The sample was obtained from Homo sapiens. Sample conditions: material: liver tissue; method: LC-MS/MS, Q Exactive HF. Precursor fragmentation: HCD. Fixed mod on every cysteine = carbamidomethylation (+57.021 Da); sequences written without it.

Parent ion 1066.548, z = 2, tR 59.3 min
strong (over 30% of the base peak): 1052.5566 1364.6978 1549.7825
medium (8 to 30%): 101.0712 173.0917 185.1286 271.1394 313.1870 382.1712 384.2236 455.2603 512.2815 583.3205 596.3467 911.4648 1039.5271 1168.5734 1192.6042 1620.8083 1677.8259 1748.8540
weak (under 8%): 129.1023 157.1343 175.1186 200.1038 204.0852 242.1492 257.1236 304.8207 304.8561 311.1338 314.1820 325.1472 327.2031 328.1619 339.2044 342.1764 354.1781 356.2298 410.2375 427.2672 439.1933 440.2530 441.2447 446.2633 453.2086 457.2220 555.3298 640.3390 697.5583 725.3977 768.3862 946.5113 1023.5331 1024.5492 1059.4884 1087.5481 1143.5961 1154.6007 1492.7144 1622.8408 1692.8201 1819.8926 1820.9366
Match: ALQAAGAGQPVEGAWERPGLPG [99%]
Molecular formula: C94H146N28O29 | Matched intensity: 71% | Protein's organism: Homo sapiens | Neutral mass: 2131.081 Da | Residues whose order the peaks leave open: A1-L2, P10-V11, G13-A14, P18-L20, P21-G22
Ions assigned:
* 173.0917 = y(2)
* 440.2530 = y(5)
* 596.3467 = y(6)
* 725.3977 = y(7)
* 911.4648 = y(8)
* 1039.5271 = y(10)
* 1168.5734 = y(11)
* 1364.6978 = y(13)
* 1549.7825 = y(15)
* 1620.8083 = y(16)
* 1677.8259 = y(17)
* 1748.8540 = y(18)
* 1819.8926 = y(19)
* 185.1286 = b(2)
* 313.1870 = b(3)
* 384.2236 = b(4)
* 455.2603 = b(5)
* 512.2815 = b(6)
* 583.3205 = b(7)
* 640.3390 = b(8)
* 768.3862 = b(9)
* 1692.8201 = b(17)
* 946.5113 = b(11)-H2O
* 157.1343 = a(2)
* 356.2298 = a(4)
* 427.2672 = a(5)
* 200.1038 = internal QA
* 242.1492 = internal LQ
* 257.1236 = internal AGQ
* 271.1394 = internal QAA
* 328.1619 = internal QAAG
* 354.1781 = internal AGQP
* 101.0712 = imm Q